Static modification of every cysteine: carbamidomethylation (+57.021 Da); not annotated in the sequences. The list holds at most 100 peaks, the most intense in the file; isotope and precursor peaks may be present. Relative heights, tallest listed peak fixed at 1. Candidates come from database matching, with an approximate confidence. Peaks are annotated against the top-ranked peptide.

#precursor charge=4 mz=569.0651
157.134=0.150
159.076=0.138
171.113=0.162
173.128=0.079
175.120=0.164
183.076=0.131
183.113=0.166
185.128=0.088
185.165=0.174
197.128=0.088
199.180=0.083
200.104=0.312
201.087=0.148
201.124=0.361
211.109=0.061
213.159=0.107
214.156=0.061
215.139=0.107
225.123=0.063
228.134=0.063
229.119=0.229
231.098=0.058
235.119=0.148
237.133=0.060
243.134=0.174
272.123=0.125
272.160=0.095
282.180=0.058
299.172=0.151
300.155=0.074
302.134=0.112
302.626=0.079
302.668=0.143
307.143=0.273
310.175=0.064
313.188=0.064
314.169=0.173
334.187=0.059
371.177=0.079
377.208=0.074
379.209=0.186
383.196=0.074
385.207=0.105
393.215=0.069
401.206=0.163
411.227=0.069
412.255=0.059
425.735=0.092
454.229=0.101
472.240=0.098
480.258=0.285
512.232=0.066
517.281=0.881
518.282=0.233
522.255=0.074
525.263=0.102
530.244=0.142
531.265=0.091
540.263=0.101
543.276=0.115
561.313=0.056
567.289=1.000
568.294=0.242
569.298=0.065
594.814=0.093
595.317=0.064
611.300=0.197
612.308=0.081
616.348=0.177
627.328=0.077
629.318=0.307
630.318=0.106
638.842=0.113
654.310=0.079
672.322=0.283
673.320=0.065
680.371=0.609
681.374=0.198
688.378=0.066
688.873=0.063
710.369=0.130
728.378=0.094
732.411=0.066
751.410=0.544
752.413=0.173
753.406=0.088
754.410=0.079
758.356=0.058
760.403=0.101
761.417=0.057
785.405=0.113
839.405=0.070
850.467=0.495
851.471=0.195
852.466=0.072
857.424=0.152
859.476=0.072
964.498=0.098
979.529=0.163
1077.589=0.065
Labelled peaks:
y2: 307.143
y4: 517.281
y5: 616.348
y6: 753.406
y6++: 377.208
y7: 850.467
y7++: 425.735
y8: 964.498
y9: 1077.589
y11++: 638.842
y12++: 688.378
b2: 159.076
b3: 272.160
b4: 401.206
b5: 472.240
b6: 543.276
b7: 672.322
b8: 785.405
y10-NH3++: 594.814
b4-H2O: 383.196
b5-H2O: 454.229
b6-H2O: 525.263
b7-H2O: 654.310
internal EAA: 272.123
internal VAQ: 299.172
internal AQI: 313.188
internal ALE: 314.169
internal PHV: 334.187
internal PLC: 371.177
internal ALEA: 385.207
internal IVAQ: 412.255
y4 13C: 518.282
y10-NH3++ 13C: 595.317
b7 13C: 673.320
y12++ 13C: 688.873
y6 13C: 754.410
y7 13C: 851.471
y7 13C2: 852.466
Proposed peptides:
* SALEAAEIIVAQINPHVPLCK (near certain)
PTMs: only the fixed ones; Theoretical neutral mass: 2272.2249 Da; Intensity explained: 37%; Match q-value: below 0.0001; Protein match: Acetyl coenzyme A hydrolase transferase (EmuJ_001087900, A0A068YM40); Location: 175-195; Protein's organism: Echinococcus multilocularis; Observed mass: 2272.231 Da
Probable second peptide in the scan: EVVTEAVEVAISTGFR [z=3] - y1 175.120, b2 229.119, y3 379.209, y4 480.258, y5 567.289, b6 629.318, y6 680.371, b7 728.378, y7 751.410, b8 857.424

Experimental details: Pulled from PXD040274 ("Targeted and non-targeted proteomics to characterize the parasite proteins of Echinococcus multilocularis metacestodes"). The origin of the sample is Echinococcus multilocularis. Sample conditions: material: metacestode vesicle tissue; method: nanoLC C18, Q Exactive, data-dependent label-free. Protease: trypsin. Fragmented using HCD.